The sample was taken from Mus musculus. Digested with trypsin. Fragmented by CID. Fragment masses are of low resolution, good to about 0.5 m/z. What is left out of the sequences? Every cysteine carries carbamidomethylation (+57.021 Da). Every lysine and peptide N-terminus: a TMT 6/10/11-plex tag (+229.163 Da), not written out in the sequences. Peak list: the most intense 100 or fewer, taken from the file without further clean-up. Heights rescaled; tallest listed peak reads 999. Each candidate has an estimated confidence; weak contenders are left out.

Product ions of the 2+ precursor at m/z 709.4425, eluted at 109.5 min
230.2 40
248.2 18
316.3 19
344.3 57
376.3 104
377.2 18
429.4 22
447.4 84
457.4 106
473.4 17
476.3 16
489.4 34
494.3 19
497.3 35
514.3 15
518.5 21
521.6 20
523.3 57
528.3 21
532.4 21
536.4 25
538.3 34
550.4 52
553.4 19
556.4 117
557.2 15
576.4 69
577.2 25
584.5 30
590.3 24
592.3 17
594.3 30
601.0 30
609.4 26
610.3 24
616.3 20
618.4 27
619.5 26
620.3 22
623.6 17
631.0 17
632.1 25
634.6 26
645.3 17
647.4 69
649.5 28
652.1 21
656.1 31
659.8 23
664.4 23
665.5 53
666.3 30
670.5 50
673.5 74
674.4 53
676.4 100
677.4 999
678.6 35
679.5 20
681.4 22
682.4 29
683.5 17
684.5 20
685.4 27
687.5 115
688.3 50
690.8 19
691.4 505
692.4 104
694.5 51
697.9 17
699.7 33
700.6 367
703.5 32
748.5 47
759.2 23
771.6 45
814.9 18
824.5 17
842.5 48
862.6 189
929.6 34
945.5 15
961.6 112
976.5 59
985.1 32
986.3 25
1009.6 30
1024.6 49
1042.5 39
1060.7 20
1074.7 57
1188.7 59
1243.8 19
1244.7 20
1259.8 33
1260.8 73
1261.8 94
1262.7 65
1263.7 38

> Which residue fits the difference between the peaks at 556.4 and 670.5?
Gap: 114.1 | Match: asparagine (N) | Residue mass: 114.0

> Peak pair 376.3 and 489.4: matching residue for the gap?
Measured gap 113.1 versus residue mass 113.1: a match to leucine or isoleucine (L/I).

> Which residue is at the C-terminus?
Lysine, i.e. K.

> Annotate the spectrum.
344.3 b1
376.3 y1
377.2 y1 iso1
429.4 a2
457.4 b2
489.4 y2
556.4 b3
576.4 y3
647.4 y4
670.5 b4
700.6 parent-18^2
748.5 y5
771.6 b5
842.5 b6
862.6 y6
929.6 b7
961.6 y7
1024.6 b8-18
1074.7 y8

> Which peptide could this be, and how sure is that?
NLVNTASLK
Confidence: very high

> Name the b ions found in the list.
b1, b2, b3, b4, b5, b6 and b7.

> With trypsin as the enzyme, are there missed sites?
Missed cleavages: none.

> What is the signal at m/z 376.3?
The peak at m/z 376.3 is assigned to y1, which represents the last residue (K), charge 1+.